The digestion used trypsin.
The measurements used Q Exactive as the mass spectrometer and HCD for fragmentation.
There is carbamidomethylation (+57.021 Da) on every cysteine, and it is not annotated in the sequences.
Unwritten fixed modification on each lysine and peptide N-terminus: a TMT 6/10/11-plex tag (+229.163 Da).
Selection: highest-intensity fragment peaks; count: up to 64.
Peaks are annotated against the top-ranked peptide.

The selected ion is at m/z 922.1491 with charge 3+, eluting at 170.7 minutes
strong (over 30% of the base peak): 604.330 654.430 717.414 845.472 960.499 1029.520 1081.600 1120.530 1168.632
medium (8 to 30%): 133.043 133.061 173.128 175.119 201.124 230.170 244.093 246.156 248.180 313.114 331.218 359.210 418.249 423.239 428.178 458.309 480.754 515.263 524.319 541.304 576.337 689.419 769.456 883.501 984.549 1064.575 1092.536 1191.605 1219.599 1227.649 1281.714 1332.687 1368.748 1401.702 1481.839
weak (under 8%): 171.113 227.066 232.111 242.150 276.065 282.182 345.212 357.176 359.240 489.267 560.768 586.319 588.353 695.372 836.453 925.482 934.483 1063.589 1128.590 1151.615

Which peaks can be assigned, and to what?
133.04 (imm C(cam)) | 173.13 (int. LS-CO) | 175.12 (y(1)) | 201.12 (int. LS) | 230.17 (cleaved tag) | 242.15 (int. LQ) | 244.09 (int. QD) | 246.16 (y(2)) | 276.07 (int. DC) | 331.22 (b(1)) | 357.18 (int. LQD) | 359.24 (y(3)) | 418.25 (b(2)) | 428.18 (int. PTND) | 458.31 (y(4)) | 515.26 (int. SWLQ) | 576.34 (a(3)) | 586.32 (b(3)-H2O) | 604.33 (b(3)) | 654.43 (y(6)-CH4SO) | 689.42 (a(4)) | 717.41 (b(4)) | 769.46 (y(7)-CH4SO) | 845.47 (b(5)) | 883.50 (y(8)-CH4SO) | 960.50 (b(6)) | 984.55 (y(9)-CH4SO) | 1081.60 (y(10)-CH4SO) | 1092.54 (a(7)) | 1120.53 (b(7)) | 1168.63 (y(11)-CH4SO) | 1191.61 (a(8)) | 1219.60 (b(8)) | 1281.71 (y(12)-CH4SO) | 1332.69 (b(9)) | 1368.75 (y(13)-CH4SO) | 1401.70 (b(10)-H2O) | 1481.84 (y(14)-CH4SO)

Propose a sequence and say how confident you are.
TSWLQDCVLSLSPTNDLM[Oxidation]VIAR
Estimated confidence: 99%

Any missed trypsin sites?
None.

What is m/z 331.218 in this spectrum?
Assignment for m/z 331.218: b(1), i.e. the first residue (T), charge 1+.